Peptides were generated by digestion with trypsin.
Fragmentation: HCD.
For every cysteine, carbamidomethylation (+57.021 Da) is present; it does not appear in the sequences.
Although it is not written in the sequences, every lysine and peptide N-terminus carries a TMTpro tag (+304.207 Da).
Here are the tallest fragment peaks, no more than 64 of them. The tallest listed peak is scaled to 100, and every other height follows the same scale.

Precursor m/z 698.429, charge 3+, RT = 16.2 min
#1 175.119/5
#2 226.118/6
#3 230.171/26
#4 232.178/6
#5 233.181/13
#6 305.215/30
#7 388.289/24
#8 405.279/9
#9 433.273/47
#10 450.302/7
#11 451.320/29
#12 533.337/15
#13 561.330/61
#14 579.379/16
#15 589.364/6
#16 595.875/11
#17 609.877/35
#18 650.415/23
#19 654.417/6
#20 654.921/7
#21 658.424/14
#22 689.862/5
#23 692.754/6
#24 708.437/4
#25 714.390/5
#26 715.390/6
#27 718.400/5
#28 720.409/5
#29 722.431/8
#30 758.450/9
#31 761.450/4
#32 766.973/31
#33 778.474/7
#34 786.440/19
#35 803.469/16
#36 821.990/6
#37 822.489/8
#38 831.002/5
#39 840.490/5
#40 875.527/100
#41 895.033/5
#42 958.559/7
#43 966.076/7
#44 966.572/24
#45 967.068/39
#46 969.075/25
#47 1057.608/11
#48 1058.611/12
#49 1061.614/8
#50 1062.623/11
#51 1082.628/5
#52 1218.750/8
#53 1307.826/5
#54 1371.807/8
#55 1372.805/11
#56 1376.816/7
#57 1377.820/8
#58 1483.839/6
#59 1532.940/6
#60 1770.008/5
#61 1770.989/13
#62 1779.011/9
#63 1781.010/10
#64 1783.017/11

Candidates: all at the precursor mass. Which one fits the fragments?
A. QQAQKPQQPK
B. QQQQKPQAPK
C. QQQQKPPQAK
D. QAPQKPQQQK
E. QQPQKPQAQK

Answer: E (QQPQKPQAQK). b and y ion matches: 7 for A, 7 for B, 9 for C, 5 for D and 16 for E.

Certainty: high
Explained peaks:
- y5, 875.527
- b2, 561.330
- b1, 433.273
- b5^2, 609.877
- y8^2, 766.973
- intact tag, 305.215
- y1, 451.320
- y3, 650.415
- b4, 786.440
- y2, 579.379
- a2, 533.337
- int(PQK), 658.424
- a1, 405.279
- a4, 758.450
- b5, 1218.750
- y9-17^2, 822.489
- b7^2, 722.431
- y4, 778.474
- y6^2+i, 654.921
- y6^2, 654.417
- int(QP), 226.118
- p-17^3, 692.754
- y8, 1532.940
- y6, 1307.826
- y9^2, 831.002
- y4-17, 761.450